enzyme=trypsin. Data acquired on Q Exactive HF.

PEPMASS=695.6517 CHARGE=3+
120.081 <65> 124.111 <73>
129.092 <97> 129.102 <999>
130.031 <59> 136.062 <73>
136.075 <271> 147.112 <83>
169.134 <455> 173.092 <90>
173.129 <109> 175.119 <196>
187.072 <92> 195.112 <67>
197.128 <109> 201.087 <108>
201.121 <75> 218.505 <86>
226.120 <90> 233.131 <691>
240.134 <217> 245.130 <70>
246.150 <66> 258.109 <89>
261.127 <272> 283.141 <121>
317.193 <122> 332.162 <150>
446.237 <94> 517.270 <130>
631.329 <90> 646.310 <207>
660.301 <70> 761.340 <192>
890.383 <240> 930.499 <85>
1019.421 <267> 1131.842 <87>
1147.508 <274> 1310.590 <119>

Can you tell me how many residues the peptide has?
The peptide is 18 residues long.

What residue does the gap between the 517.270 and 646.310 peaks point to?
Subtraction gives 129.040, which matches the residue mass of glutamate (E) (129.043).

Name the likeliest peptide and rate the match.
M[+15.9949]LADAEKYKEEDEAEAAR
Confidence in the match: confident

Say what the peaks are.
ion	m/z
y1	175.12
y3	317.19
y4	446.24
y5	517.27
y6	646.31
y7	761.34
y8	890.38
y9	1019.42
y10	1147.51
y11	1310.59
b2	261.13
b3	332.16
b2-CH4SO	197.13
a2	233.13
int. AE-CO	173.09
int. AD	187.07
int. AE	201.09
int. ADA	258.11
imm Y	136.08